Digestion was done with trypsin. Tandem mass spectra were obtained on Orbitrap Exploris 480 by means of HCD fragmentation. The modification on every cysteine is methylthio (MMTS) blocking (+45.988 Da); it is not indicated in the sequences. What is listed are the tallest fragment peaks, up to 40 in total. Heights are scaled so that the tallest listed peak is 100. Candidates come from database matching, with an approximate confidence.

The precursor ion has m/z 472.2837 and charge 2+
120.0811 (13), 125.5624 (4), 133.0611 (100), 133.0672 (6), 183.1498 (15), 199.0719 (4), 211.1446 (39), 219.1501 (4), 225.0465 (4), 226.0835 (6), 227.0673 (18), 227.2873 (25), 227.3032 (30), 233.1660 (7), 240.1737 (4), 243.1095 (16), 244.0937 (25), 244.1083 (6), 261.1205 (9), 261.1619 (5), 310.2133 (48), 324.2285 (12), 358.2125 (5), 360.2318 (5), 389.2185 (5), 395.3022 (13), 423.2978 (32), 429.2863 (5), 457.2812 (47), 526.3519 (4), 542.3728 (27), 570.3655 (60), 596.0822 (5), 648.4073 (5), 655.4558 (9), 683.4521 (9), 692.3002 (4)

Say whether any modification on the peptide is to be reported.
No, none.

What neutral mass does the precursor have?
Evaluating 2 × (m/z − 1.00728) gives 942.553 Da.

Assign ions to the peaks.
133.0611  y1 +N
261.1205  y2 +Q
211.1446  b2 +IP
324.2285  b3 +L
423.2978  b4 +V
570.3655  b5 +F
683.4521  b6 +L
243.1095  y2-H2O
244.0937  y2-NH3
183.1498  a2
395.3022  a4
542.3728  a5
655.4558  a6
233.1660  internal-FL-CO
261.1619  internal-FL
310.2133  internal-PLV
360.2318  internal-LVF
389.2185  internal-FLQ
457.2812  internal-PLVF
120.0811  immonium F

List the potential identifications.
IPLVFLQN - confident